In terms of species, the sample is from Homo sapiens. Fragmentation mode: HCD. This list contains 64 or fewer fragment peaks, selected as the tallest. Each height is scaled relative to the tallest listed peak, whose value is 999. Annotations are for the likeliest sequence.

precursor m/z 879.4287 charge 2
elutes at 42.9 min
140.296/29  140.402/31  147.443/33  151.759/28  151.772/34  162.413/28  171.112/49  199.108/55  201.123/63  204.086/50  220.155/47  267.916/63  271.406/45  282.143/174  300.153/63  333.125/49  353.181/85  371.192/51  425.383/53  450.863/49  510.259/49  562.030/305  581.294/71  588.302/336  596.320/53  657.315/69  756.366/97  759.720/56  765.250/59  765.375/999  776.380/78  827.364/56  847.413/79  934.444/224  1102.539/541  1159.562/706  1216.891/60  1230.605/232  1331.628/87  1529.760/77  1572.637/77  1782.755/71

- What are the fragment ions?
  588.30 [y6], 776.38 [y8 +ST], 847.41 [y9 +A], 934.44 [y10 +S], 1102.54 [y12 +PA], 1159.56 [y13 +G], 1230.61 [y14 +A], 1331.63 [y15 +T], 1529.76 [y17 +PT], 765.38 [y17++], 657.32 [y15-H2O++], 756.37 [y17-H2O++], 510.26 [b5-H2O], 581.29 [b6-H2O], 201.12 [a2], 171.11 [PT-CO internal], 199.11 [PT internal], 282.14 [PTT-H2O internal], 300.15 [PTT internal], 371.19 [PTTA internal]

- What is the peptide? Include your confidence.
  EVPTTAGPASASTPTDGAK - very strong, 99%

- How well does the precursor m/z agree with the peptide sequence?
  Calculated m/z 879.4312 implies an error of -2.9 ppm.